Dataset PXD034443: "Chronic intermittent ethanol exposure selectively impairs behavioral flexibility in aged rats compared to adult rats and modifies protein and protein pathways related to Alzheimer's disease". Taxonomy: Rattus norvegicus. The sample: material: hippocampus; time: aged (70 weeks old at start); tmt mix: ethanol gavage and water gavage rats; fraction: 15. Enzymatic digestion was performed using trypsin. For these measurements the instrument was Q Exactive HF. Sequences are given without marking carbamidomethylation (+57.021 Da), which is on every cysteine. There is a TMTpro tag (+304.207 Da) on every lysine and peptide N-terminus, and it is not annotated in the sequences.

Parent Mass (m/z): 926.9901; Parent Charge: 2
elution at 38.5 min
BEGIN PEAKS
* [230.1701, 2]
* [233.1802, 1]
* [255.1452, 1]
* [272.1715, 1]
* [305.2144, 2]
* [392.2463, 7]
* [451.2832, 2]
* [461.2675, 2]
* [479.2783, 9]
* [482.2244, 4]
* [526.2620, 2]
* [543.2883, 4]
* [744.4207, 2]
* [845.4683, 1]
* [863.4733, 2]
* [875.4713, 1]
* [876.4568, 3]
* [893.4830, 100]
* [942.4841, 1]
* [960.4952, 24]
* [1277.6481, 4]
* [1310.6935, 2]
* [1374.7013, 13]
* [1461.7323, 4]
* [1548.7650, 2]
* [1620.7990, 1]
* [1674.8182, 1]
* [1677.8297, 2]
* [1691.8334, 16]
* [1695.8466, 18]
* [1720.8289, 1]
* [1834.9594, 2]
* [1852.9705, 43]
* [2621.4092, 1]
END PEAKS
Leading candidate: SSPPATDPGPVPSSPR
Match confidence: firm, 99%
Modified residues: only the fixed ones
Chemical formula: C74[13C]7H130N20[15N]2O27
Precursor error: +0.3 ppm
Bond coverage: 8 of 15
Protein: UBX domain-containing protein 1 (Ubxn1, Q499N6)
Position in protein: 187-202
Peak labels:
BEGIN PEAKS
* [230.1701, 2] "unassigned"
* [233.1802, 1] "unassigned"
* [255.1452, 1] "y2-NH3"
* [272.1715, 1] "y2"
* [305.2144, 2] "intact tag"
* [392.2463, 7] "b1"
* [451.2832, 2] "a2"
* [461.2675, 2] "b2-H2O"
* [479.2783, 9] "b2"
* [482.2244, 4] "int PPATD"
* [526.2620, 2] "y5-NH3"
* [543.2883, 4] "y5"
* [744.4207, 2] "b5"
* [845.4683, 1] "b6"
* [863.4733, 2] "unassigned"
* [875.4713, 1] "y9-H2O"
* [876.4568, 3] "y9-NH3"
* [893.4830, 100] "y9"
* [942.4841, 1] "b7-H2O"
* [960.4952, 24] "b7"
* [1277.6481, 4] "y13"
* [1310.6935, 2] "b11"
* [1374.7013, 13] "y14"
* [1461.7323, 4] "y15"
* [1548.7650, 2] "unassigned"
* [1620.7990, 1] "unassigned"
* [1674.8182, 1] "unassigned"
* [1677.8297, 2] "unassigned"
* [1691.8334, 16] "unassigned"
* [1695.8466, 18] "unassigned"
* [1720.8289, 1] "unassigned"
* [1834.9594, 2] "unassigned"
* [1852.9705, 43] "parent"
* [2621.4092, 1] "unassigned"
END PEAKS